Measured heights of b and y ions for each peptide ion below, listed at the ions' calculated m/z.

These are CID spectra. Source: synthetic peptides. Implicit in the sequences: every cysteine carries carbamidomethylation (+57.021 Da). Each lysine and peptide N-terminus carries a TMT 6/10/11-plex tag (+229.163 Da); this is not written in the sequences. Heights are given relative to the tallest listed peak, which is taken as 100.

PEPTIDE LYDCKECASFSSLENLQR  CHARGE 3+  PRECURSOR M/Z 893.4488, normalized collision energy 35
- 303.178 : 1 y2
- 343.254 : 11 b1
- 416.262 : 3 y3
- 506.318 : 6 b2
- 530.305 : 20 y4
- 569.820 : 6 b5^2
- 590.801 : 3 y10^2
- 621.345 : 57 b3
- 626.320 : 3 y11^2
- 634.341 : 17 b6^2
- 659.347 : 6 y5
- 706.335 : 3 y12^2
- 714.357 : 14 b7^2
- 749.875 : 9 b8^2
- 770.857 : 6 y13^2
- 772.431 : 7 y6
- 781.375 : 3 b4
- 793.391 : 24 b9^2
- 859.463 : 20 y7
- 866.926 : 31 b10^2
- 910.442 : 7 b11^2
- 946.495 : 16 y8
- 949.486 : 10 y14^2
- 953.958 : 7 b12^2
- 1010.500 : 10 b13^2
- 1029.501 : 100 y15^2
- 1075.021 : 30 b14^2
- 1087.014 : 10 y16^2
- 1093.564 : 11 y9
- 1132.042 : 24 b15^2
- 1138.633 : 7 b5
- 1168.546 : 33 y17^2
- 1180.596 : 14 y10
- 1188.584 : 21 b16^2
- 1251.633 : 14 y11
- 1252.614 : 36 b17^2
- 1411.663 : 11 y12
- 1498.743 : 1 b8
- 1540.706 : 4 y13

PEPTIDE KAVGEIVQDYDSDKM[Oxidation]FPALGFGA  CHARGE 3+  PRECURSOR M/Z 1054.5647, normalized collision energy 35
- 351.166 : 1 y4
- 379.270 : 2 b3^2
- 464.250 : 3 y5
- 472.302 : 6 b5^2
- 528.845 : 5 b6^2
- 578.379 : 8 b7^2
- 587.428 : 4 b1
- 632.340 : 19 y7
- 642.408 : 12 b8^2
- 658.465 : 2 b2
- 699.868 : 33 y11^2
- 743.384 : 1 y12^2
- 757.534 : 4 b3
- 779.409 : 6 y8
- 781.453 : 12 b10^2
- 800.898 : 6 y13^2
- 814.555 : 4 b4
- 838.967 : 27 b11^2
- 882.483 : 8 b12^2
- 926.444 : 4 y9
- 939.996 : 29 b13^2
- 943.598 : 5 b5
- 1003.972 : 6 y16^2
- 1056.682 : 1 b6
- 1110.048 : 3 y18^2
- 1118.625 : 18 b14^2
- 1155.750 : 5 b7
- 1174.570 : 1 y19^2
- 1192.143 : 33 b15^2
- 1252.615 : 6 y21^2
- 1265.677 : 100 b16^2
- 1283.702 : 8 y10
- 1349.722 : 29 b18^2
- 1398.836 : 6 b9
- 1406.264 : 19 b19^2
- 1434.775 : 11 b20^2
- 1485.761 : 5 y12
- 1561.899 : 2 b10
- 1600.788 : 1 y13
- 1676.926 : 3 b11
- 1763.958 : 2 b12
- 1878.985 : 3 b13

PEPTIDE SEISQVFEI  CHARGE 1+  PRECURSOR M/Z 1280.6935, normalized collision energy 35
- 446.245 : 11 b2
- 559.329 : 15 b3
- 646.361 : 12 b4
- 774.419 : 56 b5
- 873.488 : 90 b6
- 1020.556 : 58 b7
- 1149.599 : 100 b8

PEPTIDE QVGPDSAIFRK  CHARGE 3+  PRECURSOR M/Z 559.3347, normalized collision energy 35
- 340.226 : 1 y3^2
- 358.229 : 14 b1
- 376.276 : 12 y1
- 396.768 : 1 y4^2
- 432.287 : 1 y5^2
- 457.297 : 9 b2
- 475.803 : 100 y6^2
- 514.319 : 8 b3
- 533.316 : 2 y7^2
- 581.843 : 3 y8^2
- 610.353 : 20 y9^2
- 611.371 : 2 b4
- 650.864 : 9 b10^2
- 659.888 : 32 y10^2
- 726.398 : 49 b5
- 792.529 : 1 y4
- 813.430 : 2 b6
- 884.468 : 8 b7
- 950.598 : 2 y6
- 997.552 : 2 b8
- 1162.678 : 1 y8

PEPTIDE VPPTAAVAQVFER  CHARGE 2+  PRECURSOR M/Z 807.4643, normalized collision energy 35
- 329.239 : 31 b1
- 550.298 : 1 y4
- 594.822 : 2 y11^2
- 624.392 : 1 b4
- 643.349 : 100 y12^2
- 678.357 : 1 y5
- 695.429 : 1 b5
- 749.394 : 4 y6
- 766.466 : 1 b6
- 848.462 : 3 y7
- 865.534 : 1 b7
- 919.500 : 3 y8
- 936.572 : 1 b8
- 990.537 : 2 y9
- 1064.630 : 1 b9
- 1091.584 : 2 y10
- 1163.699 : 1 b10
- 1188.637 : 5 y11
- 1285.690 : 97 y12
- 1439.810 : 3 b12